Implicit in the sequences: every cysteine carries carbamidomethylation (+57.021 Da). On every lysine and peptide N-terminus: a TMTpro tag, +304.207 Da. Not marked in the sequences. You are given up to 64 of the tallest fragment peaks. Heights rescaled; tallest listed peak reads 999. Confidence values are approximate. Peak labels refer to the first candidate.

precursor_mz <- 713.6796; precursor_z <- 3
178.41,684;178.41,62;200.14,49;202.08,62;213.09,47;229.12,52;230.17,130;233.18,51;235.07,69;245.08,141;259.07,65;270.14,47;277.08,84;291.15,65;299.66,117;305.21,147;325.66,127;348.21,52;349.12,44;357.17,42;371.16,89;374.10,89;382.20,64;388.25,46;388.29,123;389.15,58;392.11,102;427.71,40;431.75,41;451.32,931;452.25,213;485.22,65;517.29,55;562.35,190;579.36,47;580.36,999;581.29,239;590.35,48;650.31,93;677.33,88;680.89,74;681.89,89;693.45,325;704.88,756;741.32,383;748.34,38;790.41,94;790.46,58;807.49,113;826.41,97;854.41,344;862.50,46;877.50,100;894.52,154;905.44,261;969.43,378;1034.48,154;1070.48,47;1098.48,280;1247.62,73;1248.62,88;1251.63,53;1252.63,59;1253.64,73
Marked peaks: y1 (451.32), y2 (580.36), y3 (693.45), y4 (807.49), y5 (894.52), b1 (452.25), b2 (581.29), b3 (741.32), b4 (854.41), b5 (969.43), b6 (1098.48), y2-H2O (562.35), y4-NH3 (790.46), y5-NH3 (877.50), b2-CH4SO (517.29), b3-CH4SO (677.33), b4-CH4SO (790.41), b5-CH4SO (905.44), b6-CH4SO (1034.48), a4 (826.41), a6 (1070.48), int SN (202.08), int LD (229.12), int M[+15.9949]S (235.07), int DE (245.08), int EM[+15.9949]-H2O (259.07), int EM[+15.9949] (277.08), int M[+15.9949]SN (349.12), int DEM[+15.9949]-H2O (374.10), int CLD (389.15), int DEM[+15.9949] (392.11), tag ion (305.21)
Sequence: M[+15.9949]ECLDEM[+15.9949]SNLEK
Match probability: 99%
Modifications: oxidation on M1 and oxidation on M7
Chemical formula: C75[13C]14H149N17[15N]4O32S3
Calculated monoisotopic mass: 2138.0191 Da
Error: -1.0 ppm
Explained intensity: 65%
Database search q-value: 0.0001
Organism: Homo sapiens
Order not fixed by the main ion series: none

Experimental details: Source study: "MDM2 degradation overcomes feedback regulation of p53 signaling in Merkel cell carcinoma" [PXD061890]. organism=Homo sapiens. Proteolysis was carried out with trypsin. Spectra were acquired by HCD fragmentation; the instrument was Orbitrap Fusion Lumos.